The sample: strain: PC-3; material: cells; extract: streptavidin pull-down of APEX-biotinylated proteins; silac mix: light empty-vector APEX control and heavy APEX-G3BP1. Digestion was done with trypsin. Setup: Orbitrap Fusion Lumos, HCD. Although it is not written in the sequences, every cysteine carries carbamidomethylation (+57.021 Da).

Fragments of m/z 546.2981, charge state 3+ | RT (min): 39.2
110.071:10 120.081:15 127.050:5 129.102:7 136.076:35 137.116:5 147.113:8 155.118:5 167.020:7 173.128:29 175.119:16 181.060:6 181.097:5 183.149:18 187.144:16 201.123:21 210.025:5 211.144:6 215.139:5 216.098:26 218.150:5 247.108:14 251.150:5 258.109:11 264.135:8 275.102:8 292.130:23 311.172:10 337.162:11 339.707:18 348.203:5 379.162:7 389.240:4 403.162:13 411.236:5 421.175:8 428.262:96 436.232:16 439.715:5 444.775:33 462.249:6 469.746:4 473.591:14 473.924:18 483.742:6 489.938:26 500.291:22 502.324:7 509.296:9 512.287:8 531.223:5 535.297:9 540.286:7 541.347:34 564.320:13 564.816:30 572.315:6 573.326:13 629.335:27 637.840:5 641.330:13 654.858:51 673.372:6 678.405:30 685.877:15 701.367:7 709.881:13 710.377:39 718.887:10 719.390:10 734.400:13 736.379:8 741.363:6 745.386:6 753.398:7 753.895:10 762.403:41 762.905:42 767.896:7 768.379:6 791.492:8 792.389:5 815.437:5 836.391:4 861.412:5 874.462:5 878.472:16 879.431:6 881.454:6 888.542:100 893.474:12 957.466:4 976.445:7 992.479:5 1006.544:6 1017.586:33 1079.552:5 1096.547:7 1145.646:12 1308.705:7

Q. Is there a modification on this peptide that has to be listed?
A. No modification to report.

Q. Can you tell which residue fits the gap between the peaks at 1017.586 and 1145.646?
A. Delta = 128.060; match: glutamine (Q) (residue mass 128.059).

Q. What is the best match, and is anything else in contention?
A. {"LSQYQEPLHLPGVR": "high, 99%"}

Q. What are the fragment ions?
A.
110.071,imm(H)
136.076,imm(Y)
173.128,a2
175.119,y1
183.149,PL-CO internal
201.123,b2
211.144,PL internal
216.098,SQ internal
251.150,LH internal
258.109,QE internal
264.135,QY-CO internal
292.130,QY internal
311.172,b3-H2O
339.707,y6 2+
348.203,PLH internal
379.162,SQY internal
403.162,YQE-H2O internal
411.236,y4-NH3
421.175,YQE internal
428.262,y4
444.775,y8 2+
500.291,y9-H2O 2+
509.296,y9 2+
541.347,y5
564.320,y10-H2O 2+
564.816,y10-NH3 2+
573.326,y10 2+
654.858,y11 2+
678.405,y6
709.881,y12-H2O 2+
710.377,y12-NH3 2+
718.887,y12 2+
719.390,y12 2+ 13C
753.398,y13-H2O 2+
753.895,y13-NH3 2+
762.403,y13 2+
762.905,y13 2+ 13C
791.492,y7
888.542,y8
1017.586,y9
1096.547,b9
1145.646,y10
1308.705,y11

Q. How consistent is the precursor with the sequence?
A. The calculated m/z equals 546.2984; accordingly, the error equals -0.5 ppm.

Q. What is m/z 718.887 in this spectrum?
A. m/z 718.887 is assigned as y12 2+, that is, the last 12 residues (QYQEPLHLPGVR), charge 2+.